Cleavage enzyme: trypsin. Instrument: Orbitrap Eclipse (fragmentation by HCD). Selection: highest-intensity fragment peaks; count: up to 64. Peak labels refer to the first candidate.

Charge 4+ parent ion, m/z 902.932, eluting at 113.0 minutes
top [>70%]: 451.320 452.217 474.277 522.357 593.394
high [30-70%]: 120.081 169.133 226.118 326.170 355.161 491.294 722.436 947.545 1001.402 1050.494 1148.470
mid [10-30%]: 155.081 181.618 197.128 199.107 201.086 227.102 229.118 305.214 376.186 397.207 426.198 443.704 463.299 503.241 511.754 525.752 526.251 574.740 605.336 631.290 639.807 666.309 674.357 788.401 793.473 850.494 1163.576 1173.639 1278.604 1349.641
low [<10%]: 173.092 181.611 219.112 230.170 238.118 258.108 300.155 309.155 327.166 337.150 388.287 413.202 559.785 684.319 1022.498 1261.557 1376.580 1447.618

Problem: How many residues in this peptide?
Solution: The peptide has 28 residues.

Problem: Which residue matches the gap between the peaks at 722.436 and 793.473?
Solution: Difference 71.037, in line with alanine (A) (residue mass 71.037).

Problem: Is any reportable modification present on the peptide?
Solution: Yes, it bears a TMTpro tag on the N-terminus, phosphorylation on S3 and a TMTpro tag on K28.

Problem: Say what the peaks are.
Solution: y1 +K[TMTpro] 451.320; y2 +A 522.357; y3 +A 593.394; y4 +E 722.436; y5 +A 793.473; y6 +G 850.494; y7 +P 947.545; y7^2 474.277; y9 +PE 1173.639; b1 +[TMTpro]-W 491.294; b2 +N 605.336; b5 +S[Phospho]ND 1001.402; b6 +F 1148.470; b7 +I 1261.557; b8 +D 1376.580; b9 +A 1447.618; b3-98 674.357; b4-98 788.401; b6-98 1050.494; b7-98 1163.576; b8-98 1278.604; b9-98 1349.641; a1 463.299; int. PG 155.081; int. PV-28 169.133; int. EA-28 173.092; int. PV 197.128; int. TP 199.107; int. EA 201.086; int. AF 219.112; int. PGA 226.118; int. PE 227.102; int. ID 229.118; int. AEG 258.108; int. IDA 300.155; int. PVE 326.170; int. EPGA 355.161; int. DFI 376.186; int. PVEA 397.207; int. SPVE 413.202; int. PGAEA 426.198; int. PEPGA 452.217; int. PVEAE 526.251; immonium F 120.081; tag ion 305.214

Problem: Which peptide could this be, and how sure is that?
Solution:
* [TMTpro]-WNS[Phospho]NDFIDAFASPVEAEGTPEPGAEAAK[TMTpro] [confident]

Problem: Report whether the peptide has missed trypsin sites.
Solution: Missed cleavages: none.

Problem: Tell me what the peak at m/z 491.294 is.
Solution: m/z 491.294: b1, the first residue (W), charge 1+.

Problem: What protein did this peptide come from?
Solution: Membrane-associated phosphatidylinositol transfer protein 1 (PITPNM1, O00562), residues 371 to 398.